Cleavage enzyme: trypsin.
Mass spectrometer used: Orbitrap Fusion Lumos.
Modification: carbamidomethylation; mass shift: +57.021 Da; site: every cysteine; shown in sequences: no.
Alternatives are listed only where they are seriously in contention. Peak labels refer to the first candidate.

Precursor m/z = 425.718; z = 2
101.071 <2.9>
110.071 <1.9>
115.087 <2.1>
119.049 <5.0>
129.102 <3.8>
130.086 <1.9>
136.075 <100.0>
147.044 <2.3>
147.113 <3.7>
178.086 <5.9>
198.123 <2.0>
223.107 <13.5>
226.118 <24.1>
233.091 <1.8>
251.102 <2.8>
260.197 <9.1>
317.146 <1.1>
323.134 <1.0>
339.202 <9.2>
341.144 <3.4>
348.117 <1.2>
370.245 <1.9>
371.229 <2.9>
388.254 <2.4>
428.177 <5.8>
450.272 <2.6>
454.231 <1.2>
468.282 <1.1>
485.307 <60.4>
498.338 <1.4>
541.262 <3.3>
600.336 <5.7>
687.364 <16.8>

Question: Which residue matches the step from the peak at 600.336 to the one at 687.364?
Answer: The gap equals 87.028 and corresponds to serine (S), which has a residue mass of 87.032.

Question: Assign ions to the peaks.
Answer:
147.113,y1
260.197,y2
388.254,y3
485.307,y4
600.336,y5
687.364,y6
251.102,b2
129.102,y1-H2O
130.086,y1-NH3
370.245,y3-H2O
371.229,y3-NH3
468.282,y4-NH3
233.091,b2-H2O
348.117,b3-H2O
223.107,a2
198.123,internal PQ-CO
226.118,internal PQ
339.202,internal PQI
341.144,internal DPQ
428.177,internal SDPQ
454.231,internal DPQI
101.071,Q immonium
136.075,Y immonium

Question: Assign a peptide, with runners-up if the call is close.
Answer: YSDPQIK - 99%

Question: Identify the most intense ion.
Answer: m/z 136.075 is due to Y immonium, that is, the immonium ion of tyrosine.

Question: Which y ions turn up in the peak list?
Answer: y1, y2, y3, y4, y5 and y6.

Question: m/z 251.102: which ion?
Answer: m/z 251.102 is b2: the first 2 residues (YS), charge 1+.

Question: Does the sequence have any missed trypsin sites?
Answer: None were missed.